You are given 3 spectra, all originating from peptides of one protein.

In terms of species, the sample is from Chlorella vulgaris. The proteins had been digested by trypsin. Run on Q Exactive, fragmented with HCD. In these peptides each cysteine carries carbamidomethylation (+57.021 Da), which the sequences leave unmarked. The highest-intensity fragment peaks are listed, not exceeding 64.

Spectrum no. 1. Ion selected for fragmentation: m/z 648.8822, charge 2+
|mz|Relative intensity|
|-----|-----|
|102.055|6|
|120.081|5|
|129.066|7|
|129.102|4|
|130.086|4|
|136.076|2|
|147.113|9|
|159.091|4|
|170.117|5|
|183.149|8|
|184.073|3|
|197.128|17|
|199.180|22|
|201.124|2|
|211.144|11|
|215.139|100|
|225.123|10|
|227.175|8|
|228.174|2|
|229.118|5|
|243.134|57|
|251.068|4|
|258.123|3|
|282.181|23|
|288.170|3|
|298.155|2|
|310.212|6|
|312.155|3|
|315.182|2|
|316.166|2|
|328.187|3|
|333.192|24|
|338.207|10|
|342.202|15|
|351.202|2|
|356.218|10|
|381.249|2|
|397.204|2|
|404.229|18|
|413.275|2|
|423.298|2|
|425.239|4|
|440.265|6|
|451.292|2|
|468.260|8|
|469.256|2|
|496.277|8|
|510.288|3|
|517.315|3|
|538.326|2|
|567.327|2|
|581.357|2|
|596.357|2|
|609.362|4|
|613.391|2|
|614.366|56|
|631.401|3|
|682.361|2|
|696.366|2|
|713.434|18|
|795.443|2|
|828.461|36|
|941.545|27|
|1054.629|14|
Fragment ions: 147.113 y1 | 333.192 y2 | 404.229 y3 | 517.315 y4 | 614.366 y5 | 713.434 y6 | 828.461 y7 | 941.545 y8 | 1054.629 y9 | 243.134 b2 | 356.218 b3 | 129.102 y1-H2O | 130.086 y1-NH3 | 315.182 y2-H2O | 316.166 y2-NH3 | 225.123 b2-H2O | 338.207 b3-H2O | 451.292 b4-H2O | 102.055 a1 | 215.139 a2 | 183.149 int PL-CO | 197.128 int VP | 199.180 int II-CO | 201.124 int ID-CO | 211.144 int PL | 227.175 int II | 229.118 int ID | 258.123 int AW | 282.181 int PLA | 310.212 int VPL | 312.155 int DVP | 328.187 int IDV | 342.202 int IID | 381.249 int VPLA | 425.239 int IDVP | 468.260 int PLAW | 159.091 imm(W)
Candidate peptides:
- EIIIDVPLAWK, very high

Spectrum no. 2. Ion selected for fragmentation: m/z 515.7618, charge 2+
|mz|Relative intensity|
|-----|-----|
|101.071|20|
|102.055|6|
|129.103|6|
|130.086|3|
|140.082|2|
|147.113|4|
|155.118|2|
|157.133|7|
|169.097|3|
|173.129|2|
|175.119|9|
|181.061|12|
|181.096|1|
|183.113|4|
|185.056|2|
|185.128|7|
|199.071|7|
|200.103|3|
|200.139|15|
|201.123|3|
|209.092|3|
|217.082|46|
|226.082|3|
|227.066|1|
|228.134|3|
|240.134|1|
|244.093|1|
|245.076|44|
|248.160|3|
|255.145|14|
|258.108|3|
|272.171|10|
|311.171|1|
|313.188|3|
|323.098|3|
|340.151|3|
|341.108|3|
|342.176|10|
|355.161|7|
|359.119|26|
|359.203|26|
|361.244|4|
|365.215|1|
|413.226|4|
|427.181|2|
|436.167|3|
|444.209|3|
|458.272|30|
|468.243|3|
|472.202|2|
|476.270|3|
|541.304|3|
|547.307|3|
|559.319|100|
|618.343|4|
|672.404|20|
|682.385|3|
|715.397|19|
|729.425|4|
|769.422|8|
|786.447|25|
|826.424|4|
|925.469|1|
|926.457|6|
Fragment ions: 175.119 y1 | 272.171 y2 | 359.203 y3 | 458.272 y4 | 559.319 y5 | 672.404 y6 | 786.447 y7 | 245.076 b2 | 359.119 b3 | 472.202 b4 | 255.145 y2-NH3 | 342.176 y3-NH3 | 541.304 y5-H2O | 769.422 y7-NH3 | 227.066 b2-H2O | 341.108 b3-H2O | 217.082 a2 | 444.209 a4 | 173.129 int TV-CO | 183.113 int TV-H2O | 200.139 int NI-CO | 201.123 int TV | 226.082 int EN-H2O | 228.134 int NI | 244.093 int EN | 102.055 imm(E)
Candidate peptides:
- DENITVSPR, very high
Probable second peptide in the scan: IAQPAADLTK/2 at m/z 514.29, with 147.113 y1 | 185.128 b2 | 248.160 y2 | 313.188 b3 | 361.244 y3 | 476.270 y4 | 547.307 y5 | 618.343 y6 | 715.397 y7

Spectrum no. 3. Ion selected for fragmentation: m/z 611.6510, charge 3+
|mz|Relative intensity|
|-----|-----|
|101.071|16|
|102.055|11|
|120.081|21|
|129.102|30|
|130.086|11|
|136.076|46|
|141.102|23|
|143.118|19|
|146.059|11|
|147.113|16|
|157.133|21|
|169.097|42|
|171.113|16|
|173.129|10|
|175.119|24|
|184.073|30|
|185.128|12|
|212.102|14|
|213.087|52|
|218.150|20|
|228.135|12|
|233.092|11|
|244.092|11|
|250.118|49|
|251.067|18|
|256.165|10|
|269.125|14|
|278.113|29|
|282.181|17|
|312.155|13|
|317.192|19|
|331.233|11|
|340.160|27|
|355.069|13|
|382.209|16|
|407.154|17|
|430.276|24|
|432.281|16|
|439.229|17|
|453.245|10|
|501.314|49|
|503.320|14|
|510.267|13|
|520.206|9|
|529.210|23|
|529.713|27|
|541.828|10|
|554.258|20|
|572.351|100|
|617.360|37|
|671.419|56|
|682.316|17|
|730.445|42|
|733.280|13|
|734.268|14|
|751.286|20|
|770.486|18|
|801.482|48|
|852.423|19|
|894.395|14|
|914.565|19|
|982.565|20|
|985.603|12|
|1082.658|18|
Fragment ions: 147.113 y1 | 218.150 y2 | 331.233 y3 | 432.281 y4 | 503.320 y5 | 617.360 y6 | 730.445 y7 | 801.482 y8 | 914.565 y9 | 985.603 y10 | 1082.658 y11 | 541.828 y11++ | 278.113 b2 | 407.154 b3 | 751.286 b7 | 129.102 y1-H2O | 130.086 y1-NH3 | 733.280 b7-H2O | 734.268 b7-NH3 | 250.118 a2 | 256.165 int ALA | 282.181 int PAL | 102.055 imm(E) | 136.076 imm(Y)
Candidate peptides:
- NYEADSAPALALNATIAK, very high

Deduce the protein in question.
Photosystem I reaction center subunit III (D9Q98_006041, A0A9D4TWZ9).

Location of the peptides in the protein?
NYEADSAPALALNATIAK (104-121), EIIIDVPLAWK (191-201), DENITVSPR (226-234).

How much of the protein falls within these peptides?
Residues covered: 38; residues in the protein: 234; coverage: 16%.